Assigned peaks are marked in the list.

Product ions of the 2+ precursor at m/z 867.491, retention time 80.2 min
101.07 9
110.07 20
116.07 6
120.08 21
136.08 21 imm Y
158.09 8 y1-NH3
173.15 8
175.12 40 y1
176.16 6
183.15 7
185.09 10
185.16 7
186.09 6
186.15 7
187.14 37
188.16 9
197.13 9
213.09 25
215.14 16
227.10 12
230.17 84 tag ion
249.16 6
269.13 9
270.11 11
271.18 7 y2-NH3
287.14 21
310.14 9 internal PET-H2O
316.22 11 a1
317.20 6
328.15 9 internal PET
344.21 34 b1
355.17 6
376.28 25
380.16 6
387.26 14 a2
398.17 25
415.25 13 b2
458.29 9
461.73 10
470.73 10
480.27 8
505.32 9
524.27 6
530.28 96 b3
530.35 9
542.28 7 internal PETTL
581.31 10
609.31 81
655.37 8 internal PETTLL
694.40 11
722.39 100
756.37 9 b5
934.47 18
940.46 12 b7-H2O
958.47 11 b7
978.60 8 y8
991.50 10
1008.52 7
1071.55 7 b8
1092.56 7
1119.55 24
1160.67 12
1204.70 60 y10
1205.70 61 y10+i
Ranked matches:
1. (+229.16)-NADPETTLLVYLR	very strong, 99%
Modified residues: a TMT 6/10/11-plex tag on the N-terminus
Matched intensity: 44%
Bond coverage: 7 of 12
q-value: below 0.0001
Protein: Xanthine dehydrogenase/oxidase (Xdh, Q00519)
Location: 22-34
Order not fixed by the main ion series: P4-E5, L9-L12

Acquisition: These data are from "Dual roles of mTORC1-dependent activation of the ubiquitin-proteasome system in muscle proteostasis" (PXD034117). The sample was obtained from Mus musculus. Conditions of this sample: material: skeletal muscle. Digest: trypsin. Data acquired on Q Exactive HF.